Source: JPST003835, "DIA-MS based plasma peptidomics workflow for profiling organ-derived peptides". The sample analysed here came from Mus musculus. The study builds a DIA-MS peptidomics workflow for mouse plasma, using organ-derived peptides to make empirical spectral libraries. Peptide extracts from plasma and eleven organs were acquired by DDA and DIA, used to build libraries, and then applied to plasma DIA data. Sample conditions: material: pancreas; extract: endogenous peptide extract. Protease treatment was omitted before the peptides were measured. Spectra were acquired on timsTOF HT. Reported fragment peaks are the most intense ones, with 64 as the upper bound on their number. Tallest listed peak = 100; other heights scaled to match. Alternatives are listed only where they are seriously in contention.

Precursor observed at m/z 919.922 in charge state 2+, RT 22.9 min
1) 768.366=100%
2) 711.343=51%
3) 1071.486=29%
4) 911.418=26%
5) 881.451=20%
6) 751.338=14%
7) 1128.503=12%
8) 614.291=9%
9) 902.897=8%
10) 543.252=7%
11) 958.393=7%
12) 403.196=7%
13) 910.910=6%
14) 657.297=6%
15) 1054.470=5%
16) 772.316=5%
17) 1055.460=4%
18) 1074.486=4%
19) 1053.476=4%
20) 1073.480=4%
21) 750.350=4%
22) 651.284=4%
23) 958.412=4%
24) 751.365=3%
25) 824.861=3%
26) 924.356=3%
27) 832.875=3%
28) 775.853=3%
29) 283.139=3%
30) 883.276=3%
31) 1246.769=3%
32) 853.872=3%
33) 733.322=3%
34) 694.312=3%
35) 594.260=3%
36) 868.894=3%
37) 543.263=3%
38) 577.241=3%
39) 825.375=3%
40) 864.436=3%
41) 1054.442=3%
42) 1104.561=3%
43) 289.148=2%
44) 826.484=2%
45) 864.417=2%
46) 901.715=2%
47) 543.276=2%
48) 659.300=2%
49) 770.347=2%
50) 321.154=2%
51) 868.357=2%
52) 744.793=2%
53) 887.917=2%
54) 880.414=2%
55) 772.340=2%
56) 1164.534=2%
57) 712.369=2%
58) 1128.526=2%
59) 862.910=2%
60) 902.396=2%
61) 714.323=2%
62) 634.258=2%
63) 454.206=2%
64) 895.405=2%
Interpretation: NGKDQNDWIGPPNNNGV
Match confidence: 99%
Chemical formula: C77H115N25O28; Matched intensity: 75%; Bonds covered: 11 of 16; Precursor neutral mass: 1837.829 Da; Order not shown by the fragments: G2-Q5, P12-N13, G16-V17
Assignments:
283.139	b3-NH3
289.148	y3
403.196	y4
543.252	b5
594.260	int PPNNNG
614.291	y6
657.297	b6
694.312	y7-NH3
711.343	y7
751.338	y8-NH3
768.366	y8
772.316	b7
775.853	b14++
825.375	y15-H2O++
832.875	b15++
862.910	y16++
864.417	y9-NH3
881.451	y9
910.910	p-H2O++
911.418	p-NH3++
958.393	b8
1053.476	b9-H2O
1054.470	b9-NH3
1071.486	b9
1128.503	b10
1164.534	y11-H2O